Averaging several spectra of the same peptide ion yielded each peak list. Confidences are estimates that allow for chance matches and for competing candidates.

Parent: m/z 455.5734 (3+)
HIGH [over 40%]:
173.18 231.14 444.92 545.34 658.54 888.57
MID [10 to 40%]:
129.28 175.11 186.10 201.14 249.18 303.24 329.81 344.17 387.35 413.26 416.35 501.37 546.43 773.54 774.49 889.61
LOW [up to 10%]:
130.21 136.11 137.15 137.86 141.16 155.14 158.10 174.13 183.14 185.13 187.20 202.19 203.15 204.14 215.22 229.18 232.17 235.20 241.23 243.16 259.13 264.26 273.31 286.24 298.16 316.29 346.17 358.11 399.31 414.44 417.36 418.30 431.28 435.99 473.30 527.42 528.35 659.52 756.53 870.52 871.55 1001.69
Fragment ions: 175.11 = y(1), 303.24 = y(2), 416.35 = y(3), 545.34 = y(4), 273.31 = y(4)^2, 658.54 = y(5), 329.81 = y(5)^2, 773.54 = y(6), 387.35 = y(6)^2, 888.57 = y(7), 444.92 = y(7)^2, 1001.69 = y(8), 501.37 = y(8)^2, 158.10 = y(1)-17, 286.24 = y(2)-17, 399.31 = y(3)-17, 527.42 = y(4)-18, 870.52 = y(7)-18, 259.13 = b(2)-18, 346.17 = b(3)-18, 249.18 = a(2), 417.36 = y(3) M+1, 546.43 = y(4) M+1, 659.52 = y(5) M+1, 774.49 = y(6) M+1, 889.61 = y(7) M+1
Candidates:
1. EFSLDDLEIKR (secure)
Modifications: none
Formula: C60H97N15O21
Order taken from the database: E1-S3

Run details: Source organism: Zea mays. The experiment used HCD for fragmentation. Expect fragment mass errors of up to 0.5 m/z.